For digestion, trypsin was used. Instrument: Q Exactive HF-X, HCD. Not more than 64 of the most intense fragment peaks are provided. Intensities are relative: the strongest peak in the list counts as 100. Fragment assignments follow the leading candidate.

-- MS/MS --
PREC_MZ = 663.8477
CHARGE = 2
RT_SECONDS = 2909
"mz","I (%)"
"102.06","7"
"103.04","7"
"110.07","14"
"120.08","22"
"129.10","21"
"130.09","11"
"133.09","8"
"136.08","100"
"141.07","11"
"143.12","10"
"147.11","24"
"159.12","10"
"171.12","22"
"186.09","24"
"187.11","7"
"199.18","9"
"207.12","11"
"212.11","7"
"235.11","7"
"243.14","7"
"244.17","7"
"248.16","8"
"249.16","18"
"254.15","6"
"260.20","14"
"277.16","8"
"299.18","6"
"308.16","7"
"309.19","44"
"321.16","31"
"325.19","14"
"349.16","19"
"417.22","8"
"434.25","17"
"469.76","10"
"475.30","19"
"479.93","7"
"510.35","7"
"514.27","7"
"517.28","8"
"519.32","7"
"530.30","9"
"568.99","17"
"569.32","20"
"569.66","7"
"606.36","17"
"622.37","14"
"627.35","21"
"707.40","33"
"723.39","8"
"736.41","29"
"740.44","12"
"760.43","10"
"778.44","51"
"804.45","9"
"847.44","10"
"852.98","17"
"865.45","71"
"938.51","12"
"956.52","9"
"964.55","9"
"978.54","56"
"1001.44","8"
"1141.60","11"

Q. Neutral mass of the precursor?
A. Subtract 1.00728 from the m/z and multiply the result by 2: 1325.681 Da.

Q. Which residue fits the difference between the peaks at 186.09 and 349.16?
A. Gap of 163.07 observed, consistent with residue mass 163.06 for tyrosine (Y).

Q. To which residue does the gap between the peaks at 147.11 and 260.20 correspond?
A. The gap comes to 113.09. The residue that fits is leucine or isoleucine (L/I), residue mass 113.08.

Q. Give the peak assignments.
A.
* 147.11 = y1 +K
* 260.20 = y2 +L
* 475.30 = y4 +SQ
* 622.37 = y5 +F
* 736.41 = y6 +N
* 865.45 = y7 +E
* 978.54 = y8 +L
* 1141.60 = y9 +Y
* 186.09 = b3 +GGA
* 349.16 = b4 +Y
* 129.10 = y1-H2O
* 130.09 = y1-NH3
* 847.44 = y7-H2O
* 321.16 = a4
* 102.06 = imm E
* 120.08 = imm F
* 136.08 = imm Y

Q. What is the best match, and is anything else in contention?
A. GGAYLENFSQLK
Posterior probability: 99%

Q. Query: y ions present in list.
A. y1, y2, y4, y5, y6, y7, y8 and y9.

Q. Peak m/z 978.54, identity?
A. For m/z 978.54, the assignment is y8: the last 8 residues (LENFSQLK), charge 1+.

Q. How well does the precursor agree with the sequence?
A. Expected m/z 663.8381; deviation +14.5 ppm.

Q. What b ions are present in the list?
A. b3 and b4.